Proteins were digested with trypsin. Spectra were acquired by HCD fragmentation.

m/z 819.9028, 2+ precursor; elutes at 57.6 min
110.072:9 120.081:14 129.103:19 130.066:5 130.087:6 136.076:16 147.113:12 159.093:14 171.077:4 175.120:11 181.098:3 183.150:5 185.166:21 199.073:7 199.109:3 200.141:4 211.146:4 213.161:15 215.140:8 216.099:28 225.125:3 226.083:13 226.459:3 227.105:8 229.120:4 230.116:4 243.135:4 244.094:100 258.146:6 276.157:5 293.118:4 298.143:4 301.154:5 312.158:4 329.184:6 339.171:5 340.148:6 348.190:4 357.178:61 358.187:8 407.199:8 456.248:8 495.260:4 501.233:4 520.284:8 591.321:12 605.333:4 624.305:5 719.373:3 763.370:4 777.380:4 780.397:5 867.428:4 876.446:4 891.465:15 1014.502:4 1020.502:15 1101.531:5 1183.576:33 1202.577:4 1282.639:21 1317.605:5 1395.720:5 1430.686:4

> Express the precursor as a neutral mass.
It is 1637.791 Da, since (m/z − 1.00728) × 2 gives that value.

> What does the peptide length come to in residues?
Residues: 14.

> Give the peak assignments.
m/z 129.103: y1-H2O
m/z 130.087: y1-NH3
m/z 136.076: imm(Y)
m/z 147.113: y1
m/z 185.166: int. IV-CO
m/z 213.161: int. IV
m/z 215.140: int. EI-CO
m/z 216.099: a2
m/z 225.125: int. EI-H2O
m/z 226.083: b2-H2O
m/z 230.116: int. TQ
m/z 243.135: int. EI
m/z 244.094: b2
m/z 258.146: y2-H2O
m/z 276.157: y2
m/z 301.154: int. ATQ
m/z 329.184: a3
m/z 339.171: b3-H2O
m/z 340.148: b3-NH3
m/z 357.178: b3
m/z 407.199: y3
m/z 456.248: b4
m/z 520.284: y4
m/z 591.321: y5
m/z 719.373: y6
m/z 891.465: y8
m/z 1020.502: y9
m/z 1101.531: b10-H2O
m/z 1183.576: y10
m/z 1282.639: y11
m/z 1395.720: y12

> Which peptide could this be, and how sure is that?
{"NEIVYEATQALMEK": "99%"}

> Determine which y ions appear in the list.
y1, y2, y3, y4, y5, y6, y8, y9, y10, y11 and y12.